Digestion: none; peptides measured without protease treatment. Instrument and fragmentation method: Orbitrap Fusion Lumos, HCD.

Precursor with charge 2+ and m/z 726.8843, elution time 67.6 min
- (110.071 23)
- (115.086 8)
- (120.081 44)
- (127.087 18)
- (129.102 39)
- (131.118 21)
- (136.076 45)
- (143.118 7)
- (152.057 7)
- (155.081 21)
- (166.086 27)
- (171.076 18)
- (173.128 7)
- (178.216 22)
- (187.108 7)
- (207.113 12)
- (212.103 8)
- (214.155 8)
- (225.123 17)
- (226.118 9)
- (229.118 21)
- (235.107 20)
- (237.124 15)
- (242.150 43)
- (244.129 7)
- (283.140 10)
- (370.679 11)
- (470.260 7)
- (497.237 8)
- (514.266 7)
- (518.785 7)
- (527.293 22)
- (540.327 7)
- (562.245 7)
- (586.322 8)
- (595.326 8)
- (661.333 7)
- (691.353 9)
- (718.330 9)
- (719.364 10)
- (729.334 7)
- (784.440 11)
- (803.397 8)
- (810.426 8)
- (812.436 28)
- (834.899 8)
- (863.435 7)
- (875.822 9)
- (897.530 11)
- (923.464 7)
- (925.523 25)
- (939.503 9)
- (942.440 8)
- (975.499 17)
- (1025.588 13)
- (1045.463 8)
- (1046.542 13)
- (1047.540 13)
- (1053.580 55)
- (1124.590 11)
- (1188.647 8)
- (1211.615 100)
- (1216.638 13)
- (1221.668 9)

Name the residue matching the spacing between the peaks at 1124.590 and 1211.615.
The difference is 87.025, which corresponds to serine (S), residue mass 87.032.

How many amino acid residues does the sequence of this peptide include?
13 amino acid residues.

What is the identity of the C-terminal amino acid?
Phenylalanine, i.e. F.

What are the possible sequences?
1. LQSGQARALQYAF | 99%

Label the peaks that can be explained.
120.081  F immonium
136.076  Y immonium
166.086  y(1)
207.113  int. YA-CO
214.155  a(2)
225.123  b(2)-NH3
235.107  int. YA
237.124  y(2)
242.150  b(2)
470.260  y(8)++
497.237  b(5)-NH3
514.266  b(5)
518.785  b(10)-NH3++
527.293  b(10)++
661.333  y(12)-H2O++
784.440  a(8)
812.436  b(8)
897.530  a(9)
925.523  b(9)
939.503  y(8)
1025.588  a(10)
1053.580  b(10)
1124.590  y(10)
1188.647  a(11)
1211.615  y(11)
1216.638  b(11)

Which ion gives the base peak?
You are looking at y(11) at m/z 1211.615, which corresponds to the last 11 residues (SGQARALQYAF), charge 1+.